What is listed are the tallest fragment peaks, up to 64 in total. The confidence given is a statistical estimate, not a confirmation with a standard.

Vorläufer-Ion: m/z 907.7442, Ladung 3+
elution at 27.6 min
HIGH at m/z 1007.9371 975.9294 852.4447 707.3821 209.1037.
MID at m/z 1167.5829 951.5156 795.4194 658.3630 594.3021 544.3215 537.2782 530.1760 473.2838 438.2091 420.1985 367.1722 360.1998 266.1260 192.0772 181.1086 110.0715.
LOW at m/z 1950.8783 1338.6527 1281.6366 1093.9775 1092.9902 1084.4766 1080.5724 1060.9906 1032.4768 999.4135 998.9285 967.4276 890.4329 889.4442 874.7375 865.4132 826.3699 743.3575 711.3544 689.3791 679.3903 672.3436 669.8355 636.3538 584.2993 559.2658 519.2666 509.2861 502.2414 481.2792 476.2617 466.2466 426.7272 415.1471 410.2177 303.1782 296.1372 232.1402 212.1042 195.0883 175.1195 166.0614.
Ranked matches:
- AHGTAVGLPSDDDM[Oxidation]GNSEVGHNALGAGR (confidence 0.99)
Mods: oxidation on M14 | Elemental formula: C109H173N37O43S | Theoretical neutral mass: 2720.2209 Da | Intensity explained: 86% | Backbone bonds with an ion: 22 of 27 | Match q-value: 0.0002 | Measured neutral mass: 2720.211 Da
Interpreted peaks: 110.0715 is imm H, 175.1195 is y1, 181.1086 is a2, 195.0883 is internal HG, 209.1037 is b2, 232.1402 is y2, 266.1260 is b3, 296.1372 is internal HGT, 303.1782 is y3, 360.1998 is y4, 367.1722 is b4, 410.2177 is a5, 415.1471 is internal PSDD, 420.1985 is b5-H2O, 426.7272 is y9 2+, 438.2091 is b5, 473.2838 is y5, 476.2617 is y10 2+, 509.2861 is a6, 519.2666 is b6-H2O, 530.1760 is internal PSDDD, 537.2782 is b6, 544.3215 is y6, 584.2993 is y12 2+, 594.3021 is b7, 658.3630 is y7, 669.8355 is y14 2+, 679.3903 is a8, 689.3791 is b8-H2O, 707.3821 is b8, 711.3544 is y15-CH4SO 2+, 743.3575 is y15 2+, 795.4194 is y8, 852.4447 is y9, 951.5156 is y10, 975.9294 is y20-CH4SO 2+, 998.9285 is y20-H2O 2+, 999.4135 is y20-NH3 2+, 1007.9371 is y20 2+, 1060.9906 is y22-CH4SO 2+, 1080.5724 is y11, 1084.4766 is y22-NH3 2+, 1092.9902 is y22 2+, 1167.5829 is y12, 1281.6366 is y13, 1338.6527 is y14

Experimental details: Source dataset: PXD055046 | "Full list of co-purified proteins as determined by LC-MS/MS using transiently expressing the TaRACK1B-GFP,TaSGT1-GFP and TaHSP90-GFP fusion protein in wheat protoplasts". The sample was taken from Triticum aestivum. GFP-tagged wheat proteins TaRACK1B, TaSGT1 and TaHSP90 were transiently expressed in wheat protoplasts and immunoprecipitated to identify their co-purifying interacting proteins by LC-MS/MS. Each run holds the pull-down of one bait protein. Recorded for this sample: material: protoplasts; genotype: transient expression of TaSGT1-GFP; treatment: bait TaSGT1-GFP; time: 16 h after transfection; extract: immunoprecipitation eluate. The enzyme used for digestion was trypsin. Method used for fragmentation: HCD.